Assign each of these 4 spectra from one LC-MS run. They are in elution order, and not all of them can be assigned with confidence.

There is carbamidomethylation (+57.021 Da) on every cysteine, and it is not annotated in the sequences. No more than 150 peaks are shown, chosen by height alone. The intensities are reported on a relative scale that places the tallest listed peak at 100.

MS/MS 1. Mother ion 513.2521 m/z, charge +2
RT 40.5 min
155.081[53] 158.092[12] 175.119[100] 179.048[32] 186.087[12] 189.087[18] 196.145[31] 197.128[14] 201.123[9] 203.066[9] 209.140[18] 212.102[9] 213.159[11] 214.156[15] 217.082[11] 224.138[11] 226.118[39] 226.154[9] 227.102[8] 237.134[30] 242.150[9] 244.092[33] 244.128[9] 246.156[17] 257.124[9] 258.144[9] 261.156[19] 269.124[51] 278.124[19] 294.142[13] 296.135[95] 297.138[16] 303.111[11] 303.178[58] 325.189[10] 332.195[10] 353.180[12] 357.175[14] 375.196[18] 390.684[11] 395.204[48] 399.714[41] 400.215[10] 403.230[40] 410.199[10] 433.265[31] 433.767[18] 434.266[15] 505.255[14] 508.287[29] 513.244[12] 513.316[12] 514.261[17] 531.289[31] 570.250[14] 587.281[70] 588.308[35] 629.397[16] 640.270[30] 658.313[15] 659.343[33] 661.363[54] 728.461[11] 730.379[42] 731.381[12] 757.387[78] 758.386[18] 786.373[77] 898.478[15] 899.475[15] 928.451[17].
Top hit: none found
Several fragments fit a peptide of similar m/z: SAHVILAANK (2+), giving y(2) = 261.156; b(3) = 296.135; y(3) = 332.195; b(4) = 395.204; y(4) = 403.230; b(5) = 508.287; y(6) = 629.397

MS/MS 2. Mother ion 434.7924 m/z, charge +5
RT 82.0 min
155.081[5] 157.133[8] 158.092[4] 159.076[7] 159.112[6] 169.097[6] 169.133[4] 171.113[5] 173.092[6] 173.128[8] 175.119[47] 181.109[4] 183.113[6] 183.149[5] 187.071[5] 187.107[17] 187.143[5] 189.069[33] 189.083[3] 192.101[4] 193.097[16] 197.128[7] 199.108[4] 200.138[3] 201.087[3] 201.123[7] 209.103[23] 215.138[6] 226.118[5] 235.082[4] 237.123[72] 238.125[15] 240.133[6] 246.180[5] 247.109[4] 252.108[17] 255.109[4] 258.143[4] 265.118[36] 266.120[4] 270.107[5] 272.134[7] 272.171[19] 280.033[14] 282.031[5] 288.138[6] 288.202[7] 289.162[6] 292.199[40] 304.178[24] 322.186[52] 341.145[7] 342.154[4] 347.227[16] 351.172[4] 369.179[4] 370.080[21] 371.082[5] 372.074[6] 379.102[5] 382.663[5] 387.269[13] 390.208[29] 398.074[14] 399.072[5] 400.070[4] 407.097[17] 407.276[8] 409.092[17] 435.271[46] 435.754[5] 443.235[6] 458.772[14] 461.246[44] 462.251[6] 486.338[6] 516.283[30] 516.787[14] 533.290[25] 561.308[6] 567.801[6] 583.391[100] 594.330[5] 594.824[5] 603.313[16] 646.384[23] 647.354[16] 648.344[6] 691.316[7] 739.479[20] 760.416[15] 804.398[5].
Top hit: no confident match

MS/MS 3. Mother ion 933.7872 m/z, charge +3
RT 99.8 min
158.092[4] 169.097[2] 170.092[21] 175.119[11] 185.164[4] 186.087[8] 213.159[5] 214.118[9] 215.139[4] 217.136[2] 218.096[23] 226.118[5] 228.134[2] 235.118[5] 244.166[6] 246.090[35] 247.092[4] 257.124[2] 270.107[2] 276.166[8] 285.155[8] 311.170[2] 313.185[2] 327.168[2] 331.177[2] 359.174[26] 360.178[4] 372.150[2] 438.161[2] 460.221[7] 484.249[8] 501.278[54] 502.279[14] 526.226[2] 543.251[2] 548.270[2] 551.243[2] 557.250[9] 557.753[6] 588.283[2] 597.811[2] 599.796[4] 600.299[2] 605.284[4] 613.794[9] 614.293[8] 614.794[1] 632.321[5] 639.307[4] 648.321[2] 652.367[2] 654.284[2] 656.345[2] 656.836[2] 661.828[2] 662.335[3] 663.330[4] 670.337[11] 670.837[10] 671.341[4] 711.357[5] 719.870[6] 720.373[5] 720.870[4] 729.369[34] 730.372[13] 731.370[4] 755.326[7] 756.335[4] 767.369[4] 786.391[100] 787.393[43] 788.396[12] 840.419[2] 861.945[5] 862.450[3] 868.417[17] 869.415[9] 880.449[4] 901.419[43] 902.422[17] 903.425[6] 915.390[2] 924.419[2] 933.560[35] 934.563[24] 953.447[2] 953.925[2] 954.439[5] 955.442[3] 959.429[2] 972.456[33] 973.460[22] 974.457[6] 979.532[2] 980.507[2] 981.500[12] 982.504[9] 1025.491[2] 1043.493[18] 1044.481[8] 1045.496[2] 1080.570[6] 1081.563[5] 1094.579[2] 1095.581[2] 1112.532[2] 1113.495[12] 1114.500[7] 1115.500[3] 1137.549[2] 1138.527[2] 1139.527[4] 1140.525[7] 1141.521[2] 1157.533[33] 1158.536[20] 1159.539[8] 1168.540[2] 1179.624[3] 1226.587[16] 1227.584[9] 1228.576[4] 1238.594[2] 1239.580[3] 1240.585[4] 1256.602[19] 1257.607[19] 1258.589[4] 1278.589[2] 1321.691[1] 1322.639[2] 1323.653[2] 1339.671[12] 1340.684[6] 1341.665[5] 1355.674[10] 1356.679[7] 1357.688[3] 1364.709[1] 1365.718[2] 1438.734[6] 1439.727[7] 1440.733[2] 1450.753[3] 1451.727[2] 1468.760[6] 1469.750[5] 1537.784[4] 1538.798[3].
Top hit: unknown

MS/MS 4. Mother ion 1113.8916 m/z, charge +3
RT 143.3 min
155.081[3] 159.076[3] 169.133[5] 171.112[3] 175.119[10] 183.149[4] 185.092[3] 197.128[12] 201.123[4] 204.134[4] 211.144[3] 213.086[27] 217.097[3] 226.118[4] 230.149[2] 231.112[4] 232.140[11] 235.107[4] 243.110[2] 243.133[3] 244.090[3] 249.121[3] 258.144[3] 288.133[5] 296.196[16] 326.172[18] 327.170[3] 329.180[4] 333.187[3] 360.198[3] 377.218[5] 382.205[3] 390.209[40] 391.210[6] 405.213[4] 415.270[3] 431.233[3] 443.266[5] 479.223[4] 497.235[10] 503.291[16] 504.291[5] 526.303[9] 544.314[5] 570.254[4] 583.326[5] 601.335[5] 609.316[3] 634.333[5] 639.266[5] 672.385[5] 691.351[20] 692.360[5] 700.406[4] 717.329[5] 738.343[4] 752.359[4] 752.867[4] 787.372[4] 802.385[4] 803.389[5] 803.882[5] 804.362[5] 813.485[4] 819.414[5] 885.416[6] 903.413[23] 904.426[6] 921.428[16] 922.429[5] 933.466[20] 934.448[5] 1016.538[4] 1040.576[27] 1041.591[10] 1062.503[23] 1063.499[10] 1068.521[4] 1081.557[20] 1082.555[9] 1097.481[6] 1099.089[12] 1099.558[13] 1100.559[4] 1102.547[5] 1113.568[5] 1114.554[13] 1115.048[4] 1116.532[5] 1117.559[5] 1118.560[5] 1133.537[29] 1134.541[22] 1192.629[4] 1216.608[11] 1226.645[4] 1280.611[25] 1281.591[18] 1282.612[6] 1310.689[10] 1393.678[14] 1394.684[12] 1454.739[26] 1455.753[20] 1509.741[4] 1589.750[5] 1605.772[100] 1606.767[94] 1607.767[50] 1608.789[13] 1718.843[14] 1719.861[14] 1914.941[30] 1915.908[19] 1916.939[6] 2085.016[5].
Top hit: no reliable match
Several fragments fit a peptide of similar m/z: FSVTDGGASVPVVFTGVLPDLFAENQGMIGTGR (3+), giving y(1) = 175.119; y(2) = 232.140; b(2) = 235.107; y(3) = 333.187; y(4) = 390.209; y(5) = 503.291; y(6) = 634.333; y(7) = 691.351; y(8) = 819.414; b(10) = 921.428; y(10) = 1062.503; b(12) = 1117.559; y(11) = 1133.537; y(12) = 1280.611; y(15) = 1605.772; y(16) = 1718.843

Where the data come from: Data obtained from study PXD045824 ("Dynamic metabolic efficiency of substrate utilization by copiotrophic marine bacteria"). Species in the dataset: Alteromonas macleodii and Ruegeria pomeroyi DSS-3. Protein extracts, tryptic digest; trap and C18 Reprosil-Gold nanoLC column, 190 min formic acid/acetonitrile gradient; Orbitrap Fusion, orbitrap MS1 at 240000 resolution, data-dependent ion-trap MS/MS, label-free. Experimental condition: strain: DSS-3; material: cells; medium: acetate. Protein digestion was performed with trypsin. Instrument: Orbitrap Fusion.